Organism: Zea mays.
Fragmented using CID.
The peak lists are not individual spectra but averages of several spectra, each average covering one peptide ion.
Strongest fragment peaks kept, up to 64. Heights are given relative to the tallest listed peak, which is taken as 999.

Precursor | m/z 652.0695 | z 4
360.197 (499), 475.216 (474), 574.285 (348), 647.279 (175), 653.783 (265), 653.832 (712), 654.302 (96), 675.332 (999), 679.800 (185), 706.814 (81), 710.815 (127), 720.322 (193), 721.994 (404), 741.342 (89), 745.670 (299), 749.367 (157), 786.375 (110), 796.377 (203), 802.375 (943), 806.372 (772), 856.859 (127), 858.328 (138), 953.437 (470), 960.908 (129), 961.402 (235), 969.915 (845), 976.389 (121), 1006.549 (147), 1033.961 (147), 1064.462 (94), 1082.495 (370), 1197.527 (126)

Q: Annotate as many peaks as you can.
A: y3+ +GQR at 360.197, y4+ +D at 475.216, y5+ +V at 574.285, y6+ +T at 675.332, y7+ +M at 806.372, y8+ +F at 953.437, y12++ at 720.322, y15++ +ASD at 856.859, y17++ +PE at 969.915, y18++ +K at 1033.961, y19++ +P at 1082.495, y19+++ at 721.994, y20+++ +A at 745.670, y22+++ +GL at 802.375, y9-NH3+ at 1064.462, y11-NH3++ at 654.302, y17-H2O++ at 960.908, y17-NH3++ at 961.402

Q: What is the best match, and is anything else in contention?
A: SLGLAPKPEASDDKDQFMTVDGQR, 0.99

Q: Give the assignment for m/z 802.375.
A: m/z 802.375 is assigned as y22+++, that is, the last 22 residues (GLAPKPEASDDKDQFMTVDGQR), charge 3+.

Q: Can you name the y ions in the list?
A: y3, y4, y5, y6, y7, y8, y12, y15, y17, y18, y19, y20 and y22.